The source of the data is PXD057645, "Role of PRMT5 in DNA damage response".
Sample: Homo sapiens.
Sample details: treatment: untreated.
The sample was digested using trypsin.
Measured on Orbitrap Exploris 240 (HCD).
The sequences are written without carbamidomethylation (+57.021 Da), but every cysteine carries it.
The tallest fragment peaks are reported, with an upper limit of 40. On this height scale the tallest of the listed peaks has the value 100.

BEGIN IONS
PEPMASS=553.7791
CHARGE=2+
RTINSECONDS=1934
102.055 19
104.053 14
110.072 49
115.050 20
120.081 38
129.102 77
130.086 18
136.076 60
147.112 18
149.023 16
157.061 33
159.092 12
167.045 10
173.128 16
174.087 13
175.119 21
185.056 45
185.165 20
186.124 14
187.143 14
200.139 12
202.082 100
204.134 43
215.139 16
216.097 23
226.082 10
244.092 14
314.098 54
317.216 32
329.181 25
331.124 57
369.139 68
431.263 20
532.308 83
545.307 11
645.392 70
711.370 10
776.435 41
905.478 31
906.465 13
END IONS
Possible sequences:
1. SNEMITNLGK (confidence 99%)
Calculated mass: 1105.5438 Da | Precursor mass error: -0.1 ppm | Protein: tRNA (guanine(27)-N(2))-dimethyltransferase (TRMT1L, Q7Z2T5) | Residues: 612-621
Fragment matches: 202.08 is b2 | 532.31 is y5 | 129.10 is y1-H2O | 645.39 is y6 | 331.12 is b3 | 314.10 is b3-NH3 | 185.06 is b2-NH3 | 204.13 is y2 | 776.44 is y7 | 317.22 is y3 | 905.48 is y8 | 329.18 is internal-ITN | 216.10 is internal-TN | 431.26 is y4 | 102.06 is E immonium | 130.09 is y1-NH3 | 147.11 is y1 | 215.14 is internal-IT | 104.05 is M immonium | 187.14 is internal-IT-CO | 186.12 is y2-H2O | 244.09 is internal-NE | 174.09 is a2 | 226.08 is internal-NE-H2O